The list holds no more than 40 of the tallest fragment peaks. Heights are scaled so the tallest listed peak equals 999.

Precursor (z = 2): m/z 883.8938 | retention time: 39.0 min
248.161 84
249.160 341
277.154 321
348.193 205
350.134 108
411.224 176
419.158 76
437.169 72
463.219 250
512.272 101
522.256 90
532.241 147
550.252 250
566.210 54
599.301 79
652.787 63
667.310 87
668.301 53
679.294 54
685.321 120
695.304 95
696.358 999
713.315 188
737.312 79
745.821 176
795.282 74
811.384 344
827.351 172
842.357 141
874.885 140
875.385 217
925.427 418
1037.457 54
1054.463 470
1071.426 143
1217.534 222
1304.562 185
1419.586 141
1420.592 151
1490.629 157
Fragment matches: 248.16 (y2+), 411.22 (y3+), 512.27 (y4+), 599.30 (y5+), 696.36 (y6+), 811.38 (y7+), 925.43 (y8+), 1054.46 (y9+), 1217.53 (y10+), 1304.56 (y11+), 652.79 (y11++), 1419.59 (y12+), 1490.63 (y13+), 745.82 (y13++), 827.35 (y14++), 277.15 (b2+), 348.19 (b3+), 463.22 (b4+), 550.25 (b5+), 713.32 (b6+), 842.36 (b7+), 1071.43 (b9+), 737.31 (y13-NH3++), 532.24 (b5-H2O+), 695.30 (b6-H2O+), 249.16 (a2+), 522.26 (a5+), 685.32 (a6+), 874.89 (parent-H2O++), 875.39 (parent-NH3++), 350.13 (YAD internal), 437.17 (YADS internal), 1420.59 (y12+ iso1)
Match: LYADSYENDPSTYTK (confidence 0.99)
Chemical formula: C78H111N17O30; Calculated mass: 1765.7683 Da; Precursor error: +2.7 ppm; Backbone bonds with an ion: 13 of 14; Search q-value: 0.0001

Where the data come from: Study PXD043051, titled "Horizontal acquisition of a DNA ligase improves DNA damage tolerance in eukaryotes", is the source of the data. Sample organism: Adineta vaga. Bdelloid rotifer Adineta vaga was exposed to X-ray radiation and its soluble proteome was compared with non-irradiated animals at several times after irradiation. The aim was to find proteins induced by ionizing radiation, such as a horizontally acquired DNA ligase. The peptides result from digestion with trypsin. The instrument was timsTOF Pro.